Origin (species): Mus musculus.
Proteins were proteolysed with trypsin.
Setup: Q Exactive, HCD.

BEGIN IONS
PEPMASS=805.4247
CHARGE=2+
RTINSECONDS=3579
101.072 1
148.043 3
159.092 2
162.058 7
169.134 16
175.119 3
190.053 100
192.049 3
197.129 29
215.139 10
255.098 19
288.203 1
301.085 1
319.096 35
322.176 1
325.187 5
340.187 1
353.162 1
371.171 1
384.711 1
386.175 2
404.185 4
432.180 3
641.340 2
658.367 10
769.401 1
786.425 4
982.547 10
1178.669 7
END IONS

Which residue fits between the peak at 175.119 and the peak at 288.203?
The match is leucine or isoleucine (L/I): gap 113.084, residue mass 113.084.

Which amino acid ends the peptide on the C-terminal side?
Arginine [R].

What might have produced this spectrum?
[Acetyl]-M[Oxidation]EIPVPVQPSWLR
ID confidence: almost certain, 99%

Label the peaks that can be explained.
Q immonium 101.07
W immonium 159.09
a1 162.06
internal PV-CO 169.13
y1 175.12
b1 190.05
internal PV 197.13
b2-CH4SO 255.10
y2 288.20
b2-H2O 301.09
b2 319.10
internal EIP-H2O 322.18
internal PVQ 325.19
internal EIP 340.19
internal PSW-H2O 353.16
internal PSW 371.17
y6-H2O²⁺ 384.71
a3 404.19
b3 432.18
y5-NH3 641.34
y5 658.37
y6-NH3 769.40
y6 786.43
y8 982.55
y10 1178.67

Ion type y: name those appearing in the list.
y1, y2, y5, y6, y8 and y10.